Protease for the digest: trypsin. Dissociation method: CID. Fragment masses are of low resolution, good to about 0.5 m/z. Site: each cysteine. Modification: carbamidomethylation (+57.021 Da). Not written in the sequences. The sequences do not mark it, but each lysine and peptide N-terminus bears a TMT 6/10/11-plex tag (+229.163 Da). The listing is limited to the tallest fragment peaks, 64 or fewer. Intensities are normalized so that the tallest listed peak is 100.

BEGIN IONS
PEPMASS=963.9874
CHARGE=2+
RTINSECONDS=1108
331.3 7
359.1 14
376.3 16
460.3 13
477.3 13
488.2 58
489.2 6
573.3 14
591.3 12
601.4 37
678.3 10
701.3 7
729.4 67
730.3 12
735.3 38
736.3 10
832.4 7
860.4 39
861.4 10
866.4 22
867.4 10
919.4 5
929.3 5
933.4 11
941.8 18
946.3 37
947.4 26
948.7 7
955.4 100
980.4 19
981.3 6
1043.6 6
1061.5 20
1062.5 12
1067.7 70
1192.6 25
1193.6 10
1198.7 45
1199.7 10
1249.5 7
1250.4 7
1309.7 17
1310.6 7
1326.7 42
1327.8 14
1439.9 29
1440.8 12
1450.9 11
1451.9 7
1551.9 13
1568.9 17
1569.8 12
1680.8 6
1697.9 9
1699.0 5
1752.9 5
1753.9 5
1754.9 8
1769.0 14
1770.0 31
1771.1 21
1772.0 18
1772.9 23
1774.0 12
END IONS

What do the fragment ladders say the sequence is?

The precursor appears at m/z 963.9874 with charge 2+; its neutral mass is 1925.960 Da.

y series, read from the C-terminus, starting from water plus a proton (19.018):
y1 376.3: +357.3 = K(+229.16)
y2 477.3: +101.0 = T
y3 591.3: +114.0 = N
y4 678.3: +87.0 = S
y5 735.3: +57.0 = G
y6 866.4: +131.1 = M
y7 980.4: +114.0 = N
y8 1067.7: +87.3 = S
y9 1198.7: +131.0 = M
y10 1326.7: +128.0 = Q
y11 1439.9: +113.2 = L/I
y12 1568.9: +129.0 = E
What remains between the final y ion and the whole peptide (MH+)? 358.1 = E with the terminal +229.16

The b ladder begins at 1.007 (a proton) and is read from the N-terminus:
b1 359.1: +358.1 = E with the terminal +229.16
b2 488.2: +129.1 = E
b3 601.4: +113.2 = L/I
b4 729.4: +128.0 = Q
b5 860.4: +131.0 = M
b7 1061.5: +201.1 = perhaps N + S (order unknown)
b8 1192.6: +131.1 = M
b9 1249.5: +56.9 = G
b11 1450.9: +201.4 = perhaps N + S (order unknown)
How far from the last b ion to MH+ minus water? 458.1 = perhaps K(+229.16) + T (order unknown)

Answer: the peptide is EEIQMSNMGSNTK, with calculated mass 1925.959 Da. The ladders do not distinguish L from I.

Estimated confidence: 99%
Peak annotations: a(1) (331.3), b(1) (359.1), y(1) (376.3), a(2) or y(2)-NH3 (460.3), y(2) (477.3), b(2) (488.2), b(2) M+1 (489.2), a(3) (573.3), y(3) (591.3), b(3) (601.4), y(4) (678.3), a(4) (701.3), b(4) (729.4), b(4) M+1 (730.3), y(5) (735.3), y(5) M+1 (736.3), a(5) (832.4), b(5) (860.4), b(5) M+1 (861.4), y(6) (866.4), y(6) M+1 (867.4), a(6) (919.4), b(6)-H2O (929.3), prec-H2O^2+ (955.4), y(7) (980.4), y(7) M+1 (981.3), b(7)-H2O (1043.6), b(7) (1061.5), b(7) M+1 (1062.5), y(8) (1067.7), b(8) (1192.6), b(8) M+1 (1193.6), y(9) (1198.7), y(9) M+1 (1199.7), b(9) (1249.5), b(9) M+1 (1250.4), y(10)-NH3 (1309.7), y(10)-NH3 M+1 (1310.6), y(10) (1326.7), y(10) M+1 (1327.8), y(11) (1439.9), y(11) M+1 (1440.8), b(11) (1450.9), b(11) M+1 (1451.9), b(12) or y(12)-NH3 (1551.9), y(12) (1568.9), y(12) M+1 (1569.8)